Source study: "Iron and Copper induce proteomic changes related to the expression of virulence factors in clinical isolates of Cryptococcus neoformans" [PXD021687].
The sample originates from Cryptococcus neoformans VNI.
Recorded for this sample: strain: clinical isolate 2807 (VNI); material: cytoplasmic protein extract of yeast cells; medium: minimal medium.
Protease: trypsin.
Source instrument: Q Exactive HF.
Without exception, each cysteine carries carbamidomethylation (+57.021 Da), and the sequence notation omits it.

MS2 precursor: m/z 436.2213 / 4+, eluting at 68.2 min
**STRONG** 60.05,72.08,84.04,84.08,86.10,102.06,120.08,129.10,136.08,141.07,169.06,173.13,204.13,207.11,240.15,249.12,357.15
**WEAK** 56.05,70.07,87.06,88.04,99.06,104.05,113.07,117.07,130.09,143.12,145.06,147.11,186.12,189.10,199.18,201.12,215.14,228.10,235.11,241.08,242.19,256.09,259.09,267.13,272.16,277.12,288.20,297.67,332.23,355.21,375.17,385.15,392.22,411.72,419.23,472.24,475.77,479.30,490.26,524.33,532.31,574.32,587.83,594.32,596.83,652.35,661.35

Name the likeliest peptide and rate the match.
1) EGSFEEIKLDDFKGK, very high, 99%

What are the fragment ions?
147.11 -> y1 | 204.13 -> y2 | 332.23 -> y3 | 479.30 -> y4 | 240.15 -> y4 2+ | 594.32 -> y5 | 297.67 -> y5 2+ | 411.72 -> y7 2+ | 475.77 -> y8 2+ | 532.31 -> y9 2+ | 355.21 -> y9 3+ | 596.83 -> y10 2+ | 661.35 -> y11 2+ | 490.26 -> y12 3+ | 129.10 -> y1-H2O | 130.09 -> y1-NH3 | 186.12 -> y2-H2O | 587.83 -> y10-H2O 2+ | 652.35 -> y11-H2O 2+ | 169.06 -> b2-H2O | 256.09 -> b3-H2O | 102.06 -> a1 | 117.07 -> int GS-CO | 145.06 -> int GS | 207.11 -> int SF-CO | 235.11 -> int SF | 241.08 -> int EE-H2O | 242.19 -> int IK | 249.12 -> int FE-CO | 259.09 -> int EE | 277.12 -> int FE | 472.24 -> int KLDD | 60.05 -> immonium S | 84.04 -> immonium E-H2O | 84.08 -> immonium K-NH3 | 86.10 -> immonium L/I | 88.04 -> immonium D | 120.08 -> immonium F

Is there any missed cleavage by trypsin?
Count: 2. Location: after K8 and K13.